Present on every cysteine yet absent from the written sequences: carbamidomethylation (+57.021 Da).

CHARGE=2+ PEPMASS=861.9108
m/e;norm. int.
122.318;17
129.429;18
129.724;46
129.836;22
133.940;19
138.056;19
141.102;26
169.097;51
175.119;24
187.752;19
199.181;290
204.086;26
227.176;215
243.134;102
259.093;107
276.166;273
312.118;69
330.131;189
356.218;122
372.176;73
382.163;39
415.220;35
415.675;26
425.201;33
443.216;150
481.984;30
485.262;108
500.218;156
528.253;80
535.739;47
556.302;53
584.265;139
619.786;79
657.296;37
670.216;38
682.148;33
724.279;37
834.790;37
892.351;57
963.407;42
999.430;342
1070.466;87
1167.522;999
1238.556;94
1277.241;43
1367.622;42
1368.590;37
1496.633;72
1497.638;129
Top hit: IIEEAPAPNMEHDTR
How sure: 99%
Runners-up: -
Elemental formula: C72H115N21O26S | Calculated monoisotopic mass: 1721.8043 Da | Bond coverage: 10 of 14 | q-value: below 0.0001
Peak assignments: int(AP-CO) 141.102, int(AP) 169.097, y1 175.119, a2 199.181, b2 227.176, int(IE) 243.134, int(EE) 259.093, y2 276.166, int(EEA-H2O) 312.118, int(EEA) 330.131, b3 356.218, int(IEE) 372.176, int(IEEA) 443.216, b4 485.262, y8^2+ 500.218, y4 528.253, y9^2+ 535.739, b5 556.302, y10^2+ 584.265, y11^2+ 619.786, y5 657.296, y8 999.430, y9 1070.466, y10 1167.522, y11 1238.556, y13 1496.633, y13 isotope 1497.638

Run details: The digestion used trypsin. Ion dissociation was performed by HCD.